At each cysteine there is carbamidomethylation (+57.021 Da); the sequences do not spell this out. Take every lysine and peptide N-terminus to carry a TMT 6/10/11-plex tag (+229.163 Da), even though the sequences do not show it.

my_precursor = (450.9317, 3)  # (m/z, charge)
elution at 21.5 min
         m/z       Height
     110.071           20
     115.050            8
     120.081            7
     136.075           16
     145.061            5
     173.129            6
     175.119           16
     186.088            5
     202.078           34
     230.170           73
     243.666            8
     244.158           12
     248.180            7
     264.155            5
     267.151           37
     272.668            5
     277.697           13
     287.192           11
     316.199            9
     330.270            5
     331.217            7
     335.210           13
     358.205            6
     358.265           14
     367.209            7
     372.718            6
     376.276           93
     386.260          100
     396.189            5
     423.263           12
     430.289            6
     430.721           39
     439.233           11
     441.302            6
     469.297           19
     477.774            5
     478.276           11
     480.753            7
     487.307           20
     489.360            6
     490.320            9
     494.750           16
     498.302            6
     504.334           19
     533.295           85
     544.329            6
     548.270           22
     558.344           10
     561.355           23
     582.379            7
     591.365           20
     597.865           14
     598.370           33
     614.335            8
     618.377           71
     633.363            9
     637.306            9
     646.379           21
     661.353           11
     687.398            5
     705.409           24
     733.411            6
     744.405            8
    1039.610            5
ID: GVM[Oxidation]LSGGQK [0.99]
Modifications: oxidation on M3 | Chemical formula: C52[13C]8H105N13[15N]2O17S | Calculated monoisotopic mass: 1349.7743 Da | Precursor error: -0.7 ppm | Explained intensity: 56% | Neutral mass: 1349.773 Da | Residues the ladder does not order: none
Annotation: 376.276 y1 +K | 504.334 y2 +Q | 561.355 y3 +G | 618.377 y4 +G | 705.409 y5 +S | 287.192 b1 +G | 386.260 b2 +V | 533.295 b3 +M[Oxidation] | 646.379 b4 +L | 733.411 b5 +S | 487.307 y2-NH3 | 244.158 y2-NH3²⁺ | 544.329 y3-NH3 | 272.668 y3-NH3²⁺ | 687.398 y5-H2O | 469.297 b3-CH4SO | 582.379 b4-CH4SO | 358.265 a2 | 115.050 internal-GG | 145.061 internal-SG | 186.088 internal-GQ | 230.170 tag ion

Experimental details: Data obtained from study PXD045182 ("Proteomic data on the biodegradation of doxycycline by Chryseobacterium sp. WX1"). Organism: Chryseobacterium sp. P567. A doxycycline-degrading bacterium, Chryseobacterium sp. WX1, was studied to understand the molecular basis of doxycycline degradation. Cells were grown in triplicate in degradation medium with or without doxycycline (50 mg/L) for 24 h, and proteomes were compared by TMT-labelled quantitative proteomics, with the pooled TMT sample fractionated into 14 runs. Conditions of this sample: strain: WX1; material: cells; time: 24 h; medium: doxycycline degradation medium. The proteins underwent trypsin digestion. Instrument and fragmentation method: Orbitrap Exploris 480, HCD.